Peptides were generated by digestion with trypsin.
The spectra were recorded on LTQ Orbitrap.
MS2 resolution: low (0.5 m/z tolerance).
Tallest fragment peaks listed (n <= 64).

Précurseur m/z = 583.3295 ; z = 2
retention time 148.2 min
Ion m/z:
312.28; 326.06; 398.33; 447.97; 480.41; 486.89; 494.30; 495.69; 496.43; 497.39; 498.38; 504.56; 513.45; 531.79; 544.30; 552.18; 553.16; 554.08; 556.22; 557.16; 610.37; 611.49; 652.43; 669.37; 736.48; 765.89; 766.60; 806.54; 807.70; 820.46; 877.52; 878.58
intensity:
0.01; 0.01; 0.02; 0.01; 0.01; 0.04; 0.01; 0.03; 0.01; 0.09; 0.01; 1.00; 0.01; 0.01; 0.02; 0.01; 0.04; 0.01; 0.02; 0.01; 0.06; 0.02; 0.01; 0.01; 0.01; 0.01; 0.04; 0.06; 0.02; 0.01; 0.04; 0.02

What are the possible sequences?
- (carb)-DLAGRLPAGPR: good, 85%

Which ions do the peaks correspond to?
497.39 is y5+, 610.37 is y6+, 504.56 is y10++, 556.22 is b5+, 806.54 is y8-NH3+, 498.38 is y5+ 13C, 557.16 is b5+ 13C, 611.49 is y6+ 13C, 807.70 is y8-NH3+ 13C

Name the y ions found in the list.
y5, y6 and y10.

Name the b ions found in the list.
b5.

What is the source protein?
Prohibitin-2 (PHB2, Q99623), residues 7 to 17.